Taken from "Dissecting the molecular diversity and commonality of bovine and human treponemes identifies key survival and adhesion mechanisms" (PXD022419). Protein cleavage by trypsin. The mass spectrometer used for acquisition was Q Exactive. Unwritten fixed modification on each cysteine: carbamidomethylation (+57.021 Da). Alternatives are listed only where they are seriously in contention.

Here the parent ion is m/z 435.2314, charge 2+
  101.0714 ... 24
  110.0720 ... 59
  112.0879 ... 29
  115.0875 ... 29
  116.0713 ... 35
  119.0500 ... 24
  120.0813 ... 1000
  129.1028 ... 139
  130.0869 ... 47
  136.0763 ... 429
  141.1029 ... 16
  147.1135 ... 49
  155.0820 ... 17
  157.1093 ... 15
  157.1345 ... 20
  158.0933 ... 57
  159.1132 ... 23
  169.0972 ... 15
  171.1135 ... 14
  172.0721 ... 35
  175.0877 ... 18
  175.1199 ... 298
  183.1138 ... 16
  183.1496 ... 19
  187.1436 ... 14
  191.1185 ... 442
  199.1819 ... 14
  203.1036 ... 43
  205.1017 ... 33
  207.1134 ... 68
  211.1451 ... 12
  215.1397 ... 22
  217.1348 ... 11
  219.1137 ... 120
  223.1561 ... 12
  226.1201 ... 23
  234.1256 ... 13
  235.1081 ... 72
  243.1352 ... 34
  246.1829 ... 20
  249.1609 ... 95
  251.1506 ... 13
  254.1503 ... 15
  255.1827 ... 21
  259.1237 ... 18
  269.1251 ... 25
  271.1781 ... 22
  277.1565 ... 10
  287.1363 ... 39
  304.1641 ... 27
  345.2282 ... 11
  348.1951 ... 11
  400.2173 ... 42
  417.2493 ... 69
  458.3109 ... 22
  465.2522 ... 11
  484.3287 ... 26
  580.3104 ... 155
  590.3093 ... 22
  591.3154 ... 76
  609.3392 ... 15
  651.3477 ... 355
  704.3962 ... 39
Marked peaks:
175.1199	y1 +R
304.1641	y2 +E
417.2493	y3 +L
580.3104	y4 +Y
651.3477	y5 +A
219.1137	b2 +AF
157.1093	y1-H2O
158.0933	y1-NH3
287.1363	y2-NH3
400.2173	y3-NH3
191.1185	a2
207.1134	internal-AY-CO
215.1397	internal-LE-CO
235.1081	internal-AY
243.1352	internal-LE
249.1609	internal-YL-CO
277.1565	internal-YL
348.1951	internal-AYL
112.0879	imm. R-NH3
120.0813	imm. F
136.0763	imm. Y
Best hit: AFAYLER - probable
Modifications: none
Theoretical neutral mass: 868.4443 Da
Precursor error: +4.5 ppm
Matched intensity: 75%
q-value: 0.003
Source protein: Uncharacterized AAA domain-containing protein ycf46 (HMPREF9195_01322, A0AA87NQT6)